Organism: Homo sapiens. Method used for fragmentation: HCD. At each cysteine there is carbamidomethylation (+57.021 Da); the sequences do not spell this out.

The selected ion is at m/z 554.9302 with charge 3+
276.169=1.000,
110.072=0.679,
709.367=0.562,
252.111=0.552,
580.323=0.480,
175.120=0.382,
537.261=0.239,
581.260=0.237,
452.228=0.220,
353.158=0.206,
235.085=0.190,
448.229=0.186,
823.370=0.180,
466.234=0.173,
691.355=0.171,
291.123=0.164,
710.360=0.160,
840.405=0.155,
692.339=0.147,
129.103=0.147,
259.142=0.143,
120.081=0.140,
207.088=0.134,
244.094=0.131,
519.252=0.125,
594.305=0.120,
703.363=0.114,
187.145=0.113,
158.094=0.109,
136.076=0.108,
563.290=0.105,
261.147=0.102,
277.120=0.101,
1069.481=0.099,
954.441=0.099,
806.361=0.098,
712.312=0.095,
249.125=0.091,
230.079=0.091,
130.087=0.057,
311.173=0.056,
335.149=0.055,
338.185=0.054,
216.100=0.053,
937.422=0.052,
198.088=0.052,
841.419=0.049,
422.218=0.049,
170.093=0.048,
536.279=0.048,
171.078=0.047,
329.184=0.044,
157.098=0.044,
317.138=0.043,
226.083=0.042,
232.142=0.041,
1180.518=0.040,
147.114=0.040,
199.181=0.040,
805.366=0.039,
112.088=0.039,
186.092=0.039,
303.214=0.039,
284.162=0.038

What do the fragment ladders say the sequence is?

The neutral mass calculated from the precursor m/z 554.9302 and charge 3+ is 1661.769 Da.

y fragments, read from the C-terminus, starting with one water and one proton (19.018):
y1 147.114: +128.096 = K
y2 303.214: +156.100 = R
y4 580.323: +277.109 = a gap that could be N + Y
y5 709.367: +129.044 = E
y6 840.405: +131.038 = M
y7 954.441: +114.036 = N
y8 1069.481: +115.040 = D
What remains between the final y ion and the whole peptide (MH+)? 593.30 = a gap, not read here

The b ladder begins at 1.007 (a proton) and is read from the N-terminus:
b2 252.111: +251.104 = a gap that could be H + N
b3 353.158: +101.047 = T
b4 466.234: +113.076 = L/I
b5 594.305: +128.071 = Q
b7 823.370: +229.065 = a gap that could be D + N

These steps get as far as <gap 251.104>TLQDNME<gap 277.109>RK, leaving the gaps open. Each L may be isoleucine.

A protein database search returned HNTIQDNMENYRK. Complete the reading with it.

251.104: HN, 251.102 by calculation
277.109: NY, 277.106 by calculation
Its calculated mass is 1661.758 Da, and the precursor gives 1661.769.

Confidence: 99%
Labelled peaks:
  110.07 H immonium
  112.09 R-NH3 immonium
  129.10 y1-H2O
  130.09 y1-NH3
  136.08 Y immonium
  147.11 y1
  198.09 internal-NT-H2O
  216.10 internal-NT
  230.08 internal-DN
  235.09 b2-NH3
  244.09 internal-QD
  252.11 b2
  303.21 y2
  311.17 internal-NTI-H2O
  329.18 internal-NTI
  335.15 b3-H2O
  353.16 b3
  448.23 b4-H2O
  466.23 b4
  563.29 y4-NH3
  580.32 y4
  594.31 b5
  691.36 y5-H2O
  692.34 y5-NH3
  709.37 y5
  805.37 b7-H2O
  823.37 b7
  840.41 y6
  937.42 y7-NH3
  954.44 y7
  1069.48 y8
  1180.52 y9-NH3